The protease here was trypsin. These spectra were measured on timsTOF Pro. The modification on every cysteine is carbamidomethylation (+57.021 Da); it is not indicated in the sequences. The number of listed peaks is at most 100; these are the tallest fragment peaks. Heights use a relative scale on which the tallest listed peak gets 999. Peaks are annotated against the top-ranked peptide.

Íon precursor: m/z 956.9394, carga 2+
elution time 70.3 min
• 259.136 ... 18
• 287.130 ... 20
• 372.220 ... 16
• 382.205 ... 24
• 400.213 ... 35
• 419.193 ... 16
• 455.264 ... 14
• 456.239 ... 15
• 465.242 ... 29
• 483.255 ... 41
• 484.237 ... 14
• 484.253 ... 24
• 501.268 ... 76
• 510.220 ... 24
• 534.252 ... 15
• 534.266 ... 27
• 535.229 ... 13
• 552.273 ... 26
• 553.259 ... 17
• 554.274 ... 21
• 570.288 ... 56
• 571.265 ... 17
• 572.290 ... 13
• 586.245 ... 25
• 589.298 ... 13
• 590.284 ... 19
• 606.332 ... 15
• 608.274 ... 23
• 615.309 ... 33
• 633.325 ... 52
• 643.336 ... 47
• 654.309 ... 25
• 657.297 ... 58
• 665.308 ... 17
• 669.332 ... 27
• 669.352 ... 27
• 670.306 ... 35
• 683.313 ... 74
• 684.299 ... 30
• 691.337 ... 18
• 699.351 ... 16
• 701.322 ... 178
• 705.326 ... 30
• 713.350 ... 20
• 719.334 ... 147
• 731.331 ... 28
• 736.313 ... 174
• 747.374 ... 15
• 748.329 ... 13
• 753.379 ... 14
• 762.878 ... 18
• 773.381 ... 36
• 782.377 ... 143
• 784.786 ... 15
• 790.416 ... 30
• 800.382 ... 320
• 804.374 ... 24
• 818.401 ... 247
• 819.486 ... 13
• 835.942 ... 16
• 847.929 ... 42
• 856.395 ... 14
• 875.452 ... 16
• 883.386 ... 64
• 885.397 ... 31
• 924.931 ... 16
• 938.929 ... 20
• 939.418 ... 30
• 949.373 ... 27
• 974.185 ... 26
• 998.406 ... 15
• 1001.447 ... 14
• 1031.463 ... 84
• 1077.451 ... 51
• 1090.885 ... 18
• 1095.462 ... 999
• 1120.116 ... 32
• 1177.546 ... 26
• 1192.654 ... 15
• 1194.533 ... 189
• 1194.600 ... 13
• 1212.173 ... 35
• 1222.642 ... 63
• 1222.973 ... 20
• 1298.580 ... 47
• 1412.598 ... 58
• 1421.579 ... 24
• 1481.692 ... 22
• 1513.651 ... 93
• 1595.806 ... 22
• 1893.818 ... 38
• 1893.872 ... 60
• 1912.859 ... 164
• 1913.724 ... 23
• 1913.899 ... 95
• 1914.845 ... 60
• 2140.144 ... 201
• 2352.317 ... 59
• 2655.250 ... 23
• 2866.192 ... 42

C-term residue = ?
Lysine, i.e. K.

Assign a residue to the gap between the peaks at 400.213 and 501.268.
The match is threonine (T): gap 101.055, residue mass 101.048.

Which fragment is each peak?
a3 at 259.136, b3 at 287.130, a4 at 372.220, b4-H2O at 382.205, b4 at 400.213, int TSMV at 419.193, b5-H2O at 483.255, b5-NH3 at 484.237, b5 at 501.268, y4 at 510.220, b6-H2O at 570.288, b6-NH3 at 571.265, int PDFPE at 586.245, a7 at 691.337, b7-H2O at 701.322, b7 at 719.334, y6 at 736.313, y13-H2O++ at 748.329, b8-H2O at 800.382, b8 at 818.401, y7 at 883.386, parent-CH4SO++ at 924.931, y8 at 998.406, y9-CH4SO at 1031.463, y9-H2O at 1077.451, y9 at 1095.462, b11 at 1177.546, y10 at 1194.533, y12 at 1412.598, y13 at 1513.651, parent at 1912.859

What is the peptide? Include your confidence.
ANTLTSMVPDFPESM(+15.99)EK (99%)

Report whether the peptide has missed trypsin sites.
Count: 0.

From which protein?
Insulin like growth factor binding protein acid labile subunit (igfals, A0A8C9WZS8, Sander lucioperca), residues 486 to 502.

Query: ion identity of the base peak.
m/z 1095.462 represents y9, namely the last 9 residues (PDFPESMEK), charge 1+.

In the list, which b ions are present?
b3, b4, b5, b7, b8 and b11.